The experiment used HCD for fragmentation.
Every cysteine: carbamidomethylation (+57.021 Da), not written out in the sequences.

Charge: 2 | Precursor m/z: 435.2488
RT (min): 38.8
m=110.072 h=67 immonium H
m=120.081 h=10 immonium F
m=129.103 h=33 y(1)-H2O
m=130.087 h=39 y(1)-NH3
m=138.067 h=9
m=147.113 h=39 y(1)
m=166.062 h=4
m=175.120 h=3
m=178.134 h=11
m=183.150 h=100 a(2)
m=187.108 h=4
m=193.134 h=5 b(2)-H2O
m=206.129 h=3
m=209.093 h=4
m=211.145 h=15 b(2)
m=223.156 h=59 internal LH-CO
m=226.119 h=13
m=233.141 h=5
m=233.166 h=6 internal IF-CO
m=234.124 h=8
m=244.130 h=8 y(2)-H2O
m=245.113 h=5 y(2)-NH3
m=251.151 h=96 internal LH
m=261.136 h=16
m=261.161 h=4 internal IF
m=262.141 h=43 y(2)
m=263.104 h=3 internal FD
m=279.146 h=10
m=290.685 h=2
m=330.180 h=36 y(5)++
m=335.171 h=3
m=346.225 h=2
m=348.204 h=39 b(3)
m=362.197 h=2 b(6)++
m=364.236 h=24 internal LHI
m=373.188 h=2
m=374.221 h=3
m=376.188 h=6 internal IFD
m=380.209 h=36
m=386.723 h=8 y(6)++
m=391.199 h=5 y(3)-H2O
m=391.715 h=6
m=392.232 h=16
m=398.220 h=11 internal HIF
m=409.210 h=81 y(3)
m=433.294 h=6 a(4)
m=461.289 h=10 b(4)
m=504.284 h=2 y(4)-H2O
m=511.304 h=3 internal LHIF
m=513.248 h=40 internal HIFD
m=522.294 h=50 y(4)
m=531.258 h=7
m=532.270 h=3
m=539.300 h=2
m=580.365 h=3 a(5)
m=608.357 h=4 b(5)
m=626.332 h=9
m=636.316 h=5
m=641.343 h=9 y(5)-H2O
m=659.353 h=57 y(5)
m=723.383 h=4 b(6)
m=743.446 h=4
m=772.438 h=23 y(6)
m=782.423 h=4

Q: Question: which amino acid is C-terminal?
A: Lysine, K.

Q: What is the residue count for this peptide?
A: It contains 7 residues.

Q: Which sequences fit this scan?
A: PLHIFDK, very strong, 99%

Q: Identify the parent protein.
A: Peptidylprolyl isomerase domain and WD repeat-containing protein 1 (PPWD1, Q96BP3), residues 214 to 220.

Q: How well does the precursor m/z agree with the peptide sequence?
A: We calculate m/z 435.2476, so the error is +2.7 ppm.